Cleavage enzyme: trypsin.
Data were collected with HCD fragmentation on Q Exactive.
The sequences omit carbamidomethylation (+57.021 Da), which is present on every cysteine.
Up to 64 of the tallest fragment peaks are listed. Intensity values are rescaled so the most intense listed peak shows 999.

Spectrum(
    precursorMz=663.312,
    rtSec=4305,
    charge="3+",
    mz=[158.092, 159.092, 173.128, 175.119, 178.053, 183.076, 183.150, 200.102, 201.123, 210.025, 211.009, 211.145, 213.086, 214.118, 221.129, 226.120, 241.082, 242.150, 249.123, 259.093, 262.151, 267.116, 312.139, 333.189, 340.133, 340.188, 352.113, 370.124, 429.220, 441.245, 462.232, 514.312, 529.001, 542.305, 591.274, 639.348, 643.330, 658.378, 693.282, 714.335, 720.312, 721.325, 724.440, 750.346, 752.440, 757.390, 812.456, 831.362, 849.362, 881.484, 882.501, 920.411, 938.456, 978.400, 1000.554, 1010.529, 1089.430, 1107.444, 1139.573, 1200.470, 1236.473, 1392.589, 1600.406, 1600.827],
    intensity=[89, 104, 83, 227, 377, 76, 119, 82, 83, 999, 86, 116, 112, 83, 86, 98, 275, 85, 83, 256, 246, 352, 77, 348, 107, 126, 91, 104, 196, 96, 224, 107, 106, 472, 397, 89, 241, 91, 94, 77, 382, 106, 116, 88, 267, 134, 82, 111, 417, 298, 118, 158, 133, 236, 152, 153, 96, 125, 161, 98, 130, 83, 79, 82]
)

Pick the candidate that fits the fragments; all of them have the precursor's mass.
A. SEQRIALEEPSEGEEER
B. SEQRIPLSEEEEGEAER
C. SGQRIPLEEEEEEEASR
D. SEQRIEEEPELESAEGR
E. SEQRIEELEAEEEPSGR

C. Totals of matched b and y ions: 1 for A, 2 for B, 17 for C, 1 for D and 1 for E.

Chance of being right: 99%
Fragment assignments:
ion	m/z
y1	175.12
y2	262.15
y3	333.19
y4	462.23
y5	591.27
y6	720.31
y7	849.36
y8	978.40
y9	1107.44
y10	1236.47
b4	429.22
b5	542.31
b7	752.44
b8	881.48
b8++	441.25
b9	1010.53
b10	1139.57
y1-NH3	158.09
y9-H2O	1089.43
a5	514.31
internal IP-CO	183.15
internal IP	211.15
internal EE-H2O	241.08
internal EE	259.09
internal PLE	340.19